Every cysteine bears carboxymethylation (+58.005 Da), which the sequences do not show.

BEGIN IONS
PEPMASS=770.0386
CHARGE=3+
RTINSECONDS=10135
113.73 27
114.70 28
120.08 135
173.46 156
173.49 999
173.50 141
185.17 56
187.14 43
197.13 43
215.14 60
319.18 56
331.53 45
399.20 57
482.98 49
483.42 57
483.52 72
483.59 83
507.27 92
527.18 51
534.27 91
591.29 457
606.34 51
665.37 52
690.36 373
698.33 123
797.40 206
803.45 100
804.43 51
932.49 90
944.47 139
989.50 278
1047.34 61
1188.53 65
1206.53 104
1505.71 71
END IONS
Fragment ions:
319.18,y3
534.27,y5
591.29,y6
690.36,y7
803.45,y8
932.49,y9
989.50,y10
698.33,b6
797.40,b7
399.20,b7^2
944.47,b8
1206.53,b10
1505.71,b13
1188.53,b10-H2O
120.08,F immonium
First choice: HDFLGQVFCTLGEIVGSQGSR (99%)
Mods: only the fixed ones; Monoisotopic mass: 2307.0954 Da; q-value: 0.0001; Protein's organism: Homo sapiens; Neutral mass: 2307.094 Da; Order not fixed by the main ion series: H1-Q6, C9-T10, S17-Q18, G19-R21

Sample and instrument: The sample under study is from Homo sapiens. The protease here was trypsin. Measurements were performed with Orbitrap Fusion as the instrument.